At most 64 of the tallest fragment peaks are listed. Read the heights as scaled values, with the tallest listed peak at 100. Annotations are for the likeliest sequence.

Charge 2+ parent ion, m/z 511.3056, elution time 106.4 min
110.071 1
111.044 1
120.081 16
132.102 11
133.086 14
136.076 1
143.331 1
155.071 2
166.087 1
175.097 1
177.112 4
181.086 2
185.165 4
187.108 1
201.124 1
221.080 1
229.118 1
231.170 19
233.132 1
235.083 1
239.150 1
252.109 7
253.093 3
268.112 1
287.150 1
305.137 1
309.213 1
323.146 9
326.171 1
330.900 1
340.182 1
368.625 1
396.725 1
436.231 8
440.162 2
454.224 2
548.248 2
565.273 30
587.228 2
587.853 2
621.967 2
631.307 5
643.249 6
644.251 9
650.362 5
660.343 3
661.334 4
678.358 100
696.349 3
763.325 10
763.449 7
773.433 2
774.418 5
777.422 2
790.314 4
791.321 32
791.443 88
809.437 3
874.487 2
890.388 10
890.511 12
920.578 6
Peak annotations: 132.102 = y1 | 231.170 = y2 | 252.109 = b2 | 323.146 = b3 | 436.231 = b4 | 565.273 = b5 | 678.358 = b6 | 791.443 = b7 | 890.511 = b8 | 235.083 = b2-NH3 | 305.137 = b3-H2O | 548.248 = b5-NH3 | 660.343 = b6-H2O | 661.334 = b6-NH3 | 773.433 = b7-H2O | 774.418 = b7-NH3 | 650.362 = a6 | 763.449 = a7 | 110.071 = imm(H)
Proposed sequence: NHALELLVI (99%)
Modified residues: none
Protein match: Guanylate cyclase soluble subunit beta-1 (GUCY1B1, Q02153)
Position in protein: 6-14
Taxon: Homo sapiens
Measured neutral mass: 1020.597 Da
Order not fixed by the main ion series: N1-H2

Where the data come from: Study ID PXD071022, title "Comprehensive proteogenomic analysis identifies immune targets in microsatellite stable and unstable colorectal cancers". The material is from Homo sapiens. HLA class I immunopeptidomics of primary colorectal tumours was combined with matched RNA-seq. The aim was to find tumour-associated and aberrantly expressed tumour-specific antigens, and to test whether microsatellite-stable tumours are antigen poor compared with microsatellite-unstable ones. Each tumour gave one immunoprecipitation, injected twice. The sample: material: primary tumor tissue (colon); clinical group: colorectal adenocarcinoma; extract: HLA class I peptides (W6/32 immunoprecipitation). The peptides were measured without protease digestion. Instrument: Orbitrap Ascend.